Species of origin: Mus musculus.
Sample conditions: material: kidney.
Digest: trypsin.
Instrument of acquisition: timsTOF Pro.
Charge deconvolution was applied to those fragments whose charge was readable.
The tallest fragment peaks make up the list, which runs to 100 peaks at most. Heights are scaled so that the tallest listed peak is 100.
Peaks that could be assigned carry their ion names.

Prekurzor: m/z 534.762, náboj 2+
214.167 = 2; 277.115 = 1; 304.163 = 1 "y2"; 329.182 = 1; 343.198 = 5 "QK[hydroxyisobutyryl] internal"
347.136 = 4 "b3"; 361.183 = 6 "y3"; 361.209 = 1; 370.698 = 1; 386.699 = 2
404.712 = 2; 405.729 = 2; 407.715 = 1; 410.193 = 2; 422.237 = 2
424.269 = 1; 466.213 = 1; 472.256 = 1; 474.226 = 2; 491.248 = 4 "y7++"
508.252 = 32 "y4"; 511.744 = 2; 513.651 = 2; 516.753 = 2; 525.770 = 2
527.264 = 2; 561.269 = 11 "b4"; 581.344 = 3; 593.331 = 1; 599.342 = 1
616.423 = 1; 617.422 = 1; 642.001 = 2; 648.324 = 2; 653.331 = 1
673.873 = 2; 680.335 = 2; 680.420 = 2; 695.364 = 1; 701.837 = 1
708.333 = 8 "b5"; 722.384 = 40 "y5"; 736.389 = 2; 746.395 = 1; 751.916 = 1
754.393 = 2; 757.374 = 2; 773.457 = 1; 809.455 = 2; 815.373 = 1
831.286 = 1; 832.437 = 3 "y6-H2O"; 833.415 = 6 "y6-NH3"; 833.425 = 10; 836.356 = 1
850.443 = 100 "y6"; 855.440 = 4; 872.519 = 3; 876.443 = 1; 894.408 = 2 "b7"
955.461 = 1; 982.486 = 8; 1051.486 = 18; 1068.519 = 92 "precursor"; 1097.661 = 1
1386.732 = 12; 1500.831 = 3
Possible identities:
#1 SMQK[hydroxyisobutyryl]FGER 90%
Chemical formula: C45H73N13O15S
Intensity explained: 71%
Bond coverage: 7 of 7
Protein match: Albumin (Alb, P07724)
Taxon: Mus musculus
Neutral mass: 1067.509 Da
Residues whose order the peaks leave open: none